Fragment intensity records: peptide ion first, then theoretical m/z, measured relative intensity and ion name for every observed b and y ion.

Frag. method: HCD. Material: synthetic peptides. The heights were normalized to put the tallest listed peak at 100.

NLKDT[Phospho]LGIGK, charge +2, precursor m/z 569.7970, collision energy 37
147.113, 58 <y1>
204.134, 100 <y2>
228.134, 17 <b2>
317.218, 17 <y3>
356.229, 4 <b3>
374.240, 35 <y4>
456.234, 19 <y8^2>
471.256, 6 <b4>
487.324, 29 <y5>
783.365, 9 <y7>
911.460, 17 <y8>

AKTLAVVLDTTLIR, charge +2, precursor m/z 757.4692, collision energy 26
175.119, 10 <y1>
200.139, 48 <b2>
288.203, 5 <y2>
301.187, 18 <b3>
401.287, 3 <y3>
414.271, 25 <b4>
485.308, 31 <b5>
502.335, 5 <y4>
584.377, 47 <b6>
603.382, 23 <y5>
683.445, 30 <b7>
718.409, 38 <y6>
721.951, 10 <y13^2>
796.529, 16 <b8>
831.493, 67 <y7>
911.556, 7 <b9>
930.562, 100 <y8>
1012.604, 2 <b10>
1029.630, 83 <y9>
1100.667, 68 <y10>
1213.751, 30 <y11>
1226.735, 2 <b12>
1314.799, 49 <y12>
1339.820, 2 <b13>

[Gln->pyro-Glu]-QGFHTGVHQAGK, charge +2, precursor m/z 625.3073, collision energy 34
147.113, 40 <y1>
204.134, 84 <y2>
275.171, 100 <y3>
403.230, 39 <y4>
424.196, 23 <b8^2>
453.188, 95 <b4>
467.746, 23 <y9^2>
488.225, 91 <b9^2>
523.744, 38 <b10^2>
540.289, 48 <y5>
541.281, 14 <y10^2>
552.255, 23 <b11^2>
554.236, 47 <b5>
611.257, 47 <b6>
639.357, 9 <y6>
696.379, 60 <y7>
710.326, 75 <b7>
797.426, 78 <y8>
847.385, 91 <b8>
975.443, 40 <b9>
1046.480, 23 <b10>
1103.502, 16 <b11>

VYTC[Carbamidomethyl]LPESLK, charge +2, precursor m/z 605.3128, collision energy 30
147.113, 14 <y1>
260.197, 4 <y2>
263.139, 33 <b2>
347.229, 10 <y3>
364.187, 8 <b3>
423.723, 4 <y7^2>
474.247, 10 <y8^2>
476.271, 3 <y4>
555.779, 4 <y9^2>
573.324, 80 <y5>
686.408, 29 <y6>
846.439, 41 <y7>
947.487, 100 <y8>
1110.550, 14 <y9>

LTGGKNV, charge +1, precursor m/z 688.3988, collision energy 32
118.086, 2 <y1>
215.139, 28 <b2>
232.129, 19 <y2>
272.160, 5 <b3>
329.182, 40 <b4>
360.224, 48 <y3>
417.246, 29 <y4>
457.277, 77 <b5>
474.267, 81 <y5>
571.320, 100 <b6>
575.315, 50 <y6>

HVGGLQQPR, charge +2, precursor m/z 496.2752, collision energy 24
175.119, 3 <y1>
237.135, 56 <b2>
272.172, 3 <y2>
294.156, 2 <b3>
427.746, 3 <y8^2>
528.289, 2 <y4>
592.320, 2 <b6>
698.394, 4 <y6>
720.379, 4 <b7>
755.416, 100 <y7>
854.484, 21 <y8>